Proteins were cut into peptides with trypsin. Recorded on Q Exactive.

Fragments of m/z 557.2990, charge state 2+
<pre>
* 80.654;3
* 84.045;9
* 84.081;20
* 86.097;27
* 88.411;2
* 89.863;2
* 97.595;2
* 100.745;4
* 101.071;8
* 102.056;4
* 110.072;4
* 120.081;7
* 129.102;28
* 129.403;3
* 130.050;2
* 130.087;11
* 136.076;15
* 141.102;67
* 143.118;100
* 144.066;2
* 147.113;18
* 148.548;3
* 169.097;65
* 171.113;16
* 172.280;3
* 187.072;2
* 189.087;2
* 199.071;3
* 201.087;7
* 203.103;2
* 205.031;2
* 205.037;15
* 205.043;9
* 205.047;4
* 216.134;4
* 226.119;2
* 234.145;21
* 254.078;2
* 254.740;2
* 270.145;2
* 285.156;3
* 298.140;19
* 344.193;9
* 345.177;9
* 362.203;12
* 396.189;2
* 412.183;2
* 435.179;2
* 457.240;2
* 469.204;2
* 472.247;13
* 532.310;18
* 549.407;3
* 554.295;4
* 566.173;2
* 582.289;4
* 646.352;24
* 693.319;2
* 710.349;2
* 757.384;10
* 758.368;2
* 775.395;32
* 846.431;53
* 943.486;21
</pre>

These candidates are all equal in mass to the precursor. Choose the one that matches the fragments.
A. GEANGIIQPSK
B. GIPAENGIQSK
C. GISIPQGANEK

B

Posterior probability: 0.99
Fragment ions: 147.113 y1, 234.145 y2, 362.203 y3, 532.310 y5, 646.352 y6, 775.395 y7, 846.431 y8, 943.486 y9, 472.247 y9 2+, 171.113 b2, 582.289 b6, 129.102 y1-H2O, 130.087 y1-NH3, 216.134 y2-H2O, 344.193 y3-H2O, 345.177 y3-NH3, 757.384 y7-H2O, 758.368 y7-NH3, 143.118 a2, 554.295 a6, 141.102 int PA-CO, 169.097 int PA, 201.087 int AE, 285.156 int NGI, 298.140 int PAE, 412.183 int PAEN, 469.204 int PAENG, 84.045 E-H2O immonium, 84.081 K-NH3 immonium, 86.097 L/I immonium, 101.071 Q immonium, 102.056 E immonium